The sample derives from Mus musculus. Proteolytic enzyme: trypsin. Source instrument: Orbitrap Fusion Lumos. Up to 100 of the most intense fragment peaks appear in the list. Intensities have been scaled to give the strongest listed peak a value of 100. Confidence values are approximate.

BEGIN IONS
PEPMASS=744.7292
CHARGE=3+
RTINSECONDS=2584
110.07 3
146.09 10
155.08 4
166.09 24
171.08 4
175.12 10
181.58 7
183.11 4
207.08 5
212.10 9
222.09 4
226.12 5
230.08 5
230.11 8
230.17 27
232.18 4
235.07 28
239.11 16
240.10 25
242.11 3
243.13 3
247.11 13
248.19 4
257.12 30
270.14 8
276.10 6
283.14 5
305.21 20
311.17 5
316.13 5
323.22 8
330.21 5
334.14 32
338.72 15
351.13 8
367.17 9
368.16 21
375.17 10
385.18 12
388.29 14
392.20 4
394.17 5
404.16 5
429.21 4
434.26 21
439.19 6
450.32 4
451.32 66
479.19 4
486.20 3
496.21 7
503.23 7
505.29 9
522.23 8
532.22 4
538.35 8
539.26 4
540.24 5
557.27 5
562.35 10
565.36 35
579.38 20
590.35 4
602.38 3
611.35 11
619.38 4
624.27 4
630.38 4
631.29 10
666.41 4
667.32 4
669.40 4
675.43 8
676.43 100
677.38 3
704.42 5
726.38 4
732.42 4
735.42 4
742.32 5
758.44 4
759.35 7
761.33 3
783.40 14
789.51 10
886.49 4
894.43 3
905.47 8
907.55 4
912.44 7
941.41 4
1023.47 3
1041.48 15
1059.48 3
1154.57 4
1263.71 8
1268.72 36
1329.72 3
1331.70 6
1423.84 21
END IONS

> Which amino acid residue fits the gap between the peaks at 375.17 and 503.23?
The gap equals 128.06 and corresponds to glutamine (Q), which has a residue mass of 128.06.

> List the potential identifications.
VM[Oxidation]QQQQQATQQQLPQK[TMTpro]
Confidence: 99%

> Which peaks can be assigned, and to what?
183.11 (b2-CH4SO+) | 247.11 (b2+) | 305.21 (cleaved tag) | 311.17 (b3-CH4SO+) | 330.21 (y3-NH3++) | 338.72 (y3++) | 375.17 (b3+) | 385.18 (internal QQQ) | 404.16 (internal M[Oxidation]QQ) | 429.21 (internal QQAT) | 451.32 (y1+) | 486.20 (b4-NH3+) | 503.23 (b4+) | 532.22 (internal M[Oxidation]QQQ) | 562.35 (y2-NH3+) | 579.38 (y2+) | 631.29 (b5+) | 676.43 (y3+) | 742.32 (b6-NH3+) | 759.35 (b6+) | 789.51 (y4+) | 941.41 (b8-NH3+) | 1041.48 (b9-H2O+) | 1059.48 (b9+)

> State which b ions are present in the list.
b2, b3, b4, b5, b6 and b9.